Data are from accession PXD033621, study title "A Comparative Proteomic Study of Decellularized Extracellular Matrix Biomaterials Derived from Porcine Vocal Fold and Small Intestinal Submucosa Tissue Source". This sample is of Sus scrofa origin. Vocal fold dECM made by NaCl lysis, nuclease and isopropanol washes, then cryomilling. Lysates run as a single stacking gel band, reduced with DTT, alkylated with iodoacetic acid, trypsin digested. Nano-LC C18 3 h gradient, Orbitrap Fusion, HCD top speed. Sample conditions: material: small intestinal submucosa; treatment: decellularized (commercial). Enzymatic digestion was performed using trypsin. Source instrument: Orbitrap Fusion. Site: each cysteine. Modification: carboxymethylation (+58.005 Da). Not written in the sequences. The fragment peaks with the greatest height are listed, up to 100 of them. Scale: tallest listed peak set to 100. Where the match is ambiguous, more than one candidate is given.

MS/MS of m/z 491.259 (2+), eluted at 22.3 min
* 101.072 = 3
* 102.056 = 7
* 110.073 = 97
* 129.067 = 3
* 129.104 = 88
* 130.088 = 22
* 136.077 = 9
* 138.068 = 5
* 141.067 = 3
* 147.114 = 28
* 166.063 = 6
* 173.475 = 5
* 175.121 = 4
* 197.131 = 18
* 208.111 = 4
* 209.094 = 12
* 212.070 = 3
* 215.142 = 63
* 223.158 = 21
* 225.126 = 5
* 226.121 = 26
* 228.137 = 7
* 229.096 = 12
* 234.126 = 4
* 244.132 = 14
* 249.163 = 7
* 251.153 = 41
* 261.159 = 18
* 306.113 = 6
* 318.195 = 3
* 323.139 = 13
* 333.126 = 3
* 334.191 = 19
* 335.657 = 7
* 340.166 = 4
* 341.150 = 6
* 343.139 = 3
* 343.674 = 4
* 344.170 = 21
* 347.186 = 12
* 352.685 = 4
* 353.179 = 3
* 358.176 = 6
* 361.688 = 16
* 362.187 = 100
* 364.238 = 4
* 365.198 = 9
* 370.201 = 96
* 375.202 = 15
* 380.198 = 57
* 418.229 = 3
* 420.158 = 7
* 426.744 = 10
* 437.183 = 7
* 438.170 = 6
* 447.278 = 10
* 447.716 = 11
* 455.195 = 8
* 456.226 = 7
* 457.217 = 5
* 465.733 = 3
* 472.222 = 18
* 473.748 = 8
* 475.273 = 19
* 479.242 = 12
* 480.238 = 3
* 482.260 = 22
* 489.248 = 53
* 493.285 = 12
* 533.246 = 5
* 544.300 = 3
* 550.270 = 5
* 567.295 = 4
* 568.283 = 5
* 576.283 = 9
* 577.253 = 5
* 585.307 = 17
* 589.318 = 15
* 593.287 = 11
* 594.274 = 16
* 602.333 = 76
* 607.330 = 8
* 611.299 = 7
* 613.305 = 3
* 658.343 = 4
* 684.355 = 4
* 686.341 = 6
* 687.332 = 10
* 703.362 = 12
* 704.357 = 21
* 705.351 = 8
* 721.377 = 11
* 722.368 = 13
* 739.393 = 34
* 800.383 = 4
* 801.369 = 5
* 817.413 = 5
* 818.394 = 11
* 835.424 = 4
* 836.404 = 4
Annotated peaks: a1 (102.06); imm H (110.07); y1-H2O (129.10); y1-NH3 (130.09); y1 (147.11); a2 (215.14); int LH-CO (223.16); b2-H2O (225.13); int LN (228.14); int NN (229.10); y2-NH3 (244.13); int LH (251.15); y2 (261.16); int NNN (343.14); y3-NH3 (358.18); y6-NH3 2+ (361.69); b3-H2O (362.19); int LHL (364.24); int HLN (365.20); y6 2+ (370.20); y3 (375.20); b3 (380.20); y7-NH3 2+ (418.23); y7 2+ (426.74); int LNNN (456.23); y4-NH3 (472.22); b4-H2O (475.27); int HLNN (479.24); precursor-H2O 2+ (482.26); y4 (489.25); b4 (493.29); y5-NH3 (585.31); b5-H2O (589.32); y5 (602.33); b5 (607.33); b6-H2O (703.36); b6 (721.38); y6-NH3 (722.37); y6 (739.39); b7-H2O (817.41); b7-NH3 (818.39); b7 (835.42)
Hits: {"ELHLNNNK": 0.99}
Mods: none
Explained intensity: 72%
Bonds covered: 7 of 7
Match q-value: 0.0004
Order taken from the database: none